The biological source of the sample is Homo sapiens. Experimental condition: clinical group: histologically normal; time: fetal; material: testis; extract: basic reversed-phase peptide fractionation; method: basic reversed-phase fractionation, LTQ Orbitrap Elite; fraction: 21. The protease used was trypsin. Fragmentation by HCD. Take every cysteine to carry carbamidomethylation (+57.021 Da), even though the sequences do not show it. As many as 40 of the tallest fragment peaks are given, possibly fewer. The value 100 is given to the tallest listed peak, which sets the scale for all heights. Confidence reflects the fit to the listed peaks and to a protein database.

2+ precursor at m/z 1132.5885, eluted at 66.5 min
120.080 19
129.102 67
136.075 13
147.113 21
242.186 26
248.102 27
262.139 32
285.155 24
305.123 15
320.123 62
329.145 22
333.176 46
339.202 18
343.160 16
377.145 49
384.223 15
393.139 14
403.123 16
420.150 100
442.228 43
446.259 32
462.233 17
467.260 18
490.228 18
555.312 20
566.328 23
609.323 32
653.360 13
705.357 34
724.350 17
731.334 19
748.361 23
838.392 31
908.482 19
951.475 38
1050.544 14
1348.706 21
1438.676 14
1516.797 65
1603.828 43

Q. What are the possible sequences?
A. {"(+43.01)-GFGDLKSPAGLQVLNDYLADK": "99%"}

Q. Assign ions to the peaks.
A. y(1) = 147.113, y(2) = 262.139, y(3) = 333.176, y(4) = 446.259, y(5) = 609.323, y(6) = 724.350, y(7) = 838.392, y(8) = 951.475, y(9) = 1050.544, y(12) = 1348.706, y(14) = 1516.797, y(15) = 1603.828, b(2) = 248.102, b(3) = 305.123, b(4) = 420.150, b(7) = 748.361, y(1)-H2O = 129.102, b(7)-NH3 = 731.334, int(LK) = 242.186, int(FGD) = 320.123, int(PAGL) = 339.202, int(LND) = 343.160, int(KSPA) = 384.223, int(NDY) = 393.139, int(VLND) = 442.228, int(PAGLQ) = 467.260, int(PAGLQV) = 566.328, immonium F = 120.080, immonium Y = 136.075

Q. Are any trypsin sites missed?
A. Number missed: 1, directly after K6.

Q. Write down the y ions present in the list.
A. y1, y2, y3, y4, y5, y6, y7, y8, y9, y12, y14 and y15.

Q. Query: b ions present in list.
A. b2, b3, b4 and b7.

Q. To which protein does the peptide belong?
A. Elongation factor 1-beta (EEF1B2, P24534), residues 2 to 22.